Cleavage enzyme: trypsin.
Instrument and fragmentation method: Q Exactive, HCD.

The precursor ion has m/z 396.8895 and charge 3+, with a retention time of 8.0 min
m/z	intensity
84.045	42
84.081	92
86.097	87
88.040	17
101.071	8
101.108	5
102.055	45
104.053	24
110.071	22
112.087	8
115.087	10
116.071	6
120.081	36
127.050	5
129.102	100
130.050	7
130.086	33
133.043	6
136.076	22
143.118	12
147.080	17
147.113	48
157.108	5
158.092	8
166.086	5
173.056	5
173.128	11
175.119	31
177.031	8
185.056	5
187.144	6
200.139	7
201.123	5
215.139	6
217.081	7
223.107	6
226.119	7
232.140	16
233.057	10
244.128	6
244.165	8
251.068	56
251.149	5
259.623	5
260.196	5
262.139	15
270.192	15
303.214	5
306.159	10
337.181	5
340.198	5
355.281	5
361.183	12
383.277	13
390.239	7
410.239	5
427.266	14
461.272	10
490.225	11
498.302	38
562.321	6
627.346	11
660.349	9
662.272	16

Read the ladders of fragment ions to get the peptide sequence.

Given a precursor m/z of 396.8895 and a charge of 3+, the neutral mass equals 1187.647 Da.

y series from the C-terminal end, starting value H2O + H+ (19.018):
y1 147.113: +128.095 = K
y2 262.139: +115.026 = D
y3 390.239: +128.100 = K
y4 461.272: +71.033 = A
y5 562.321: +101.049 = T
End of the y ladder to MH+: 626.33 = unidentified residues

Take a proton (1.007) as the start and read the b series from the N-terminus:
b2 270.192: +269.185 = tentatively L/I + R, order unknown
b3 383.277: +113.085 = L/I
b4 498.302: +115.025 = D
b5 627.346: +129.044 = E

Result: {269.185}LDETAKDK, incomplete where a mass is shown. Read L as L or I.

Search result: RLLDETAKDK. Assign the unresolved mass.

- RL: calculated 269.185, observed 269.185
Peptide mass: 1187.651 Da (calculated).

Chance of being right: 99%
Fragment annotation: immonium E-H2O (84.045), immonium K-NH3 (84.081), immonium L/I (86.097), immonium D (88.040), immonium K (101.108), immonium E (102.055), immonium R-NH3 (112.087), y1-H2O (129.102), y1-NH3 (130.086), y1 (147.113), y2-H2O (244.128), y2 (262.139), b2 (270.192), y6-H2O++ (337.181), a3 (355.281), b3 (383.277), y3 (390.239), y4 (461.272), b4 (498.302), y5 (562.321), b5 (627.346)